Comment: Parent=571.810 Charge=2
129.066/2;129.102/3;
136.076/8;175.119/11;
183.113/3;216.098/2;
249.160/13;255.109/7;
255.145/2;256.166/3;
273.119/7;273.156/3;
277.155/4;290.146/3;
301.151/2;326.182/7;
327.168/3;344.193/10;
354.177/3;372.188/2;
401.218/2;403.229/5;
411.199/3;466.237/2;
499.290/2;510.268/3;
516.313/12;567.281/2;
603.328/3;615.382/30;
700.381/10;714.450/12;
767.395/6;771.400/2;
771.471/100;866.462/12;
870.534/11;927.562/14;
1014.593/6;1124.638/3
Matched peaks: 466.237 y4; 567.281 y5 +T; 767.395 y7 +SL; 866.462 y8 +V; 277.155 b2 +YI; 129.102 y1-18; 249.160 a2; 136.076 imm(Y)
Peptide: YIVSLTTMSK
P(correct): 90%
Modifications: none | Calculated mass: 1141.6053 Da | Share of listed intensity explained: 15% | Bond coverage: 4 of 9 | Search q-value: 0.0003 | Measured neutral mass: 1141.605 Da | Residues whose order the peaks leave open: Y1-I2, S4-L5, T7-K10
Probable second peptide in the scan: AGSGVGVVLLDR/2 at m/z 571.83, with 129.066 b2; 175.119 y1; 216.098 b3; 273.119 b4; 290.146 y2; 372.188 b5; 403.229 y3; 516.313 y4; 615.382 y5; 714.450 y6; 771.471 y7; 927.562 y9; 1014.593 y10

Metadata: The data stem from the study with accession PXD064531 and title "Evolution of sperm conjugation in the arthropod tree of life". Experimental condition: organism: Cuerna striata; material: spermatostyles (pooled from several males); extract: SDS-PAGE gel slice, in-gel tryptic digest; fraction: gel slice 3. Cleaved with trypsin. Acquisition was done on Orbitrap Fusion Lumos.